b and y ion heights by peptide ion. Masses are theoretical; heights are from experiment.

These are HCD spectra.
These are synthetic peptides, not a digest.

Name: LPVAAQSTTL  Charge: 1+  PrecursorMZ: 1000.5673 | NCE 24
211.144	3	b2
233.150	1	y2
310.213	4	b3
334.197	1	y3
381.250	13	b4
421.229	3	y4
452.287	36	b5
549.288	23	y5
580.345	100	b6
620.325	22	y6
667.377	54	b7
691.362	27	y7
768.425	56	b8
790.430	4	y8
869.473	63	b9
887.483	16	y9

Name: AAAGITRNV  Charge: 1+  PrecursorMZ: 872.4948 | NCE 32
214.119	10	b3
232.129	17	y2
271.140	79	b4
384.224	49	b5
388.230	17	y3
485.272	20	b6
489.278	16	y4
641.373	100	b7
659.383	35	y6
730.421	10	y7
755.416	54	b8

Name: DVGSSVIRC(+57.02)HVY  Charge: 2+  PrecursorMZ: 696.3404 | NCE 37
182.081	20	y1
215.103	100	b2
272.124	52	b3
281.150	21	y2
359.156	14	b4
407.725	1	b8++
418.208	12	y3
446.188	6	b5
473.750	3	y7++
487.740	1	b9++
517.266	6	y8++
545.257	6	b6
556.269	27	b10++
560.782	4	y9++
578.239	9	y4
589.293	10	y10++
605.803	4	b11++
638.827	5	y11++
658.341	2	b7
734.340	28	y5
814.442	15	b8
847.424	35	y6
946.493	39	y7
974.472	32	b9
1033.525	36	y8
1111.531	30	b10
1120.557	19	y9
1177.578	76	y10

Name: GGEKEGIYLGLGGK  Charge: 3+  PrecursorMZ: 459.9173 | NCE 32
115.050	3	b2
147.113	9	y1
187.624	1	y4++
204.134	14	y2
216.134	1	y5++
244.093	2	b3
261.156	48	y3
272.676	3	y6++
279.630	1	b6++
336.172	1	b7++
354.208	1	y7++
372.188	5	b4
374.240	16	y4
417.703	1	b8++
431.261	100	y5
474.245	1	b9++
501.230	6	b5
503.782	1	y10++
544.345	40	y6
558.252	19	b6
567.830	1	y11++
632.351	1	y12++
671.336	33	b7
707.409	15	y7
820.493	1	y8
834.399	18	b8
877.514	1	y9
947.483	1	b9
1004.505	1	b10
1006.557	1	y10

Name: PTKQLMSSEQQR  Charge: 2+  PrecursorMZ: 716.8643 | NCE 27
175.119	20	y1
327.203	36	b3
455.261	39	b4
568.345	41	b5
617.814	80	y10++
668.338	45	y11++
699.386	33	b6
734.343	64	y6
865.383	100	y7
978.467	80	y8
1106.526	81	y9
1234.621	24	y10

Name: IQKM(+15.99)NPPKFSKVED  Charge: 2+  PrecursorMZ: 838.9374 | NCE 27
242.150	54	b2
370.245	14	b3
631.323	27	b5
658.363	33	b11++
707.897	100	b12++
718.366	49	y12++
772.419	72	b13++
782.395	18	y13++
949.499	16	y8
1046.552	76	y9
1160.595	18	y10
1307.630	21	y11

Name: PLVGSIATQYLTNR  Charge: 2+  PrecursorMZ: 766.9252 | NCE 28
175.119	21	y1
211.144	100	b2
310.213	39	b3
367.234	14	b4
390.210	14	y3
454.266	18	b5
503.294	8	y4
567.350	8	b6
666.357	25	y5
794.416	25	y6
966.500	55	y8
1079.584	22	y9
1166.616	21	y10
1223.638	44	y11
1322.706	37	y12

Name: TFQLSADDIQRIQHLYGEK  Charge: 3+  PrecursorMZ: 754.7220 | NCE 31
147.113	25	y1
249.123	40	b2
333.177	26	y3
377.182	39	b3
490.266	6	b4
496.240	30	y4
609.324	18	y5
636.346	6	y10++
692.888	15	y11++
694.862	7	b12++
746.383	33	y6
750.402	24	y12++
807.915	16	y13++
827.421	5	b14++
843.434	23	y14++
874.442	7	y7
886.950	100	y15++
943.492	78	y16++
1007.521	38	y17++

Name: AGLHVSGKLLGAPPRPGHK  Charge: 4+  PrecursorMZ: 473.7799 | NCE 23
129.066	2	b2
147.113	11	y1
242.150	4	b3
343.870	5	y10+++
375.716	26	b8++
379.209	11	b4
381.565	15	y11+++
394.730	29	y7++
424.263	3	y12+++
430.248	9	y8++
432.259	39	b9++
438.246	4	y4
443.270	3	y13+++
458.759	100	y9++
472.281	17	y14+++
478.277	14	b5
485.625	3	b15+++
488.801	34	b10++
505.304	17	y15+++
515.301	79	y10++
517.311	5	b11++
536.983	2	b17+++
550.990	34	y16+++
552.830	9	b12++
565.309	5	b6
571.843	24	y11++
582.669	35	b18+++
588.685	62	y17+++
607.692	10	y18+++
622.331	9	b7
691.400	4	y6
707.917	2	y14++
750.426	32	b8
788.453	7	y7
863.510	6	b9
916.511	2	y9